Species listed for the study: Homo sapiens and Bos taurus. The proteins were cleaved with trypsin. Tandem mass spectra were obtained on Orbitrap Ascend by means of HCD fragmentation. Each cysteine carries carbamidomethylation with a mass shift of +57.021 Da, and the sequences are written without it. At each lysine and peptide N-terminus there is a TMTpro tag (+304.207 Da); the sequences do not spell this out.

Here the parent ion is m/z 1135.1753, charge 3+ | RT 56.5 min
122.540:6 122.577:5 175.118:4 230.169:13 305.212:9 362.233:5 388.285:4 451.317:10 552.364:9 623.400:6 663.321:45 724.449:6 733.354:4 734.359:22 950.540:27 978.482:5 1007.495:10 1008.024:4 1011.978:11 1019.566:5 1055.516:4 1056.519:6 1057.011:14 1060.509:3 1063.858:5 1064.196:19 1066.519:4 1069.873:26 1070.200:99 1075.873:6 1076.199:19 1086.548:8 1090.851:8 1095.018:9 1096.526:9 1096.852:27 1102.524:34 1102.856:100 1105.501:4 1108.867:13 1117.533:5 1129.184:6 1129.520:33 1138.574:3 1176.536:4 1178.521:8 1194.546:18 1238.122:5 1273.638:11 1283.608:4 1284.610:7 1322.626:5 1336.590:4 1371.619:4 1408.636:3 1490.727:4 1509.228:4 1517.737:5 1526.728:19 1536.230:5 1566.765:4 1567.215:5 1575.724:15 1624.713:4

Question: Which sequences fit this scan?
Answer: GEGDAPFSEPGTTSTQRPS[Phospho]S[Phospho]PETATK (95%)

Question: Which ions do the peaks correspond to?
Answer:
mz,ion
1102.856,p-H3PO4+++ isotope
663.321,b4
1102.524,p-H3PO4+++
1129.520,p-NH3+++
950.540,y6
734.359,b5
1194.546,b9
1011.978,b17++
451.317,y1
552.364,y2
1095.018,b19-H3PO4++
305.212,whole tag
1178.521,b20-H3PO4++
623.400,y3
724.449,y4
1129.184,p-H2O+++
1056.519,y17-H3PO4++
362.233,b1
1019.566,y7-H3PO4
1117.533,y7
978.482,b7
1176.536,b9-H2O
1105.501,y17++
1283.608,y9-H3PO4
1060.509,b18++

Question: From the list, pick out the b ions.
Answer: b1, b4, b5, b7, b9, b17 and b18.